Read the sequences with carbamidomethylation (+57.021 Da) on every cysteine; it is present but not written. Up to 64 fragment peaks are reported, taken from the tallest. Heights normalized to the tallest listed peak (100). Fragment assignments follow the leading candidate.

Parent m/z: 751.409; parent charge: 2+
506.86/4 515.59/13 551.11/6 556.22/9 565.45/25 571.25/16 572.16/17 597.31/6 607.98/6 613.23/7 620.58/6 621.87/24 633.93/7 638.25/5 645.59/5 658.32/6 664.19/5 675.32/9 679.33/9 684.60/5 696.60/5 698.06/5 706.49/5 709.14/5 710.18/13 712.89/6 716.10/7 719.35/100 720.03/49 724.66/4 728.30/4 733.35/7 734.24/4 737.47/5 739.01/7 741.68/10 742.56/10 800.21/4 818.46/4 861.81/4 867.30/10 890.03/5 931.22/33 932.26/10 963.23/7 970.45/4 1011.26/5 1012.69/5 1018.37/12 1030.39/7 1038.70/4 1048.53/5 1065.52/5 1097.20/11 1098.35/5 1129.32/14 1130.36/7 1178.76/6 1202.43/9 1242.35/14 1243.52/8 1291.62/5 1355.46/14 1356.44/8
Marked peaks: 571.25 = y5, 719.35 = b6, 931.22 = b8 +PD, 1030.39 = b9 +V, 515.59 = b9 2+, 1129.32 = b10 +V, 1242.35 = b11 +L, 621.87 = b11 2+, 1355.46 = b12 +I, 742.56 = parent-H2O 2+, 932.26 = b8 13C, 1130.36 = b10 13C, 1243.52 = b11 13C, 1356.44 = b12 13C
Proposed peptide: M(+15.99)NSDRVPDVVLIK (0.99)
Calculated monoisotopic mass: 1500.7970 Da; Explained intensity: 42%; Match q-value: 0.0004; Observed mass: 1500.803 Da; Residues whose order the peaks leave open: M1-V6, P7-D8

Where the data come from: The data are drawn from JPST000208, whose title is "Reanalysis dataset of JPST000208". The sample was obtained from Homo sapiens. Experimental condition: material: cultured cells; health: colorectal cancer; mixed cell lines: SW480 (non-metastatic) and SW620 (metastatic). Protease for the digest: trypsin. Acquisition was done on LTQ Orbitrap Velos. The fragment scans are low resolution (about ±0.5 m/z).